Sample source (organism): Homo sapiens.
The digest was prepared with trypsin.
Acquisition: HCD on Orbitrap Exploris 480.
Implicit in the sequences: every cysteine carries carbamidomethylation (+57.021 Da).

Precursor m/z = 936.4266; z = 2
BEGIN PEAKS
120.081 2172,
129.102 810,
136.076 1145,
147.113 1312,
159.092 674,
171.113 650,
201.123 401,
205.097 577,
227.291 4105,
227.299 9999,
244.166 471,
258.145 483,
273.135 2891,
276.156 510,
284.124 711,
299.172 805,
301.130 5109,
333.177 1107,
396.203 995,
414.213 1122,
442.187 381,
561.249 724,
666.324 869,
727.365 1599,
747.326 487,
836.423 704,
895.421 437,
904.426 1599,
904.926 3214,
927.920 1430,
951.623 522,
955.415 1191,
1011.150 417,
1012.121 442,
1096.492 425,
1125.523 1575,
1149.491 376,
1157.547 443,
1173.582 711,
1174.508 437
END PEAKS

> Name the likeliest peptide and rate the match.
HYLM(+15.99)WGLSSDFWGEK
Estimated probability: 98%

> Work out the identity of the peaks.
immonium F at 120.081; y1-H2O at 129.102; immonium Y at 136.076; y1 at 147.113; immonium W at 159.092; int GL at 171.113; int LS at 201.123; y2-H2O at 258.145; a2 at 273.135; y2 at 276.156; b2 at 301.130; y3 at 333.177; b3-H2O at 396.203; b3 at 414.213; b4 at 561.249; y5 at 666.324; b5 at 747.326; parent-CH4SO^2+ at 904.426; parent-CH4SO^2+ isotope at 904.926; parent-NH3^2+ at 927.920; y8 at 955.415; y10 at 1125.523

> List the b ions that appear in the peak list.
b2, b3, b4 and b5.

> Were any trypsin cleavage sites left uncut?
No, none.

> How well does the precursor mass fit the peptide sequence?
We calculate m/z 936.4247, so the error is +2.0 ppm.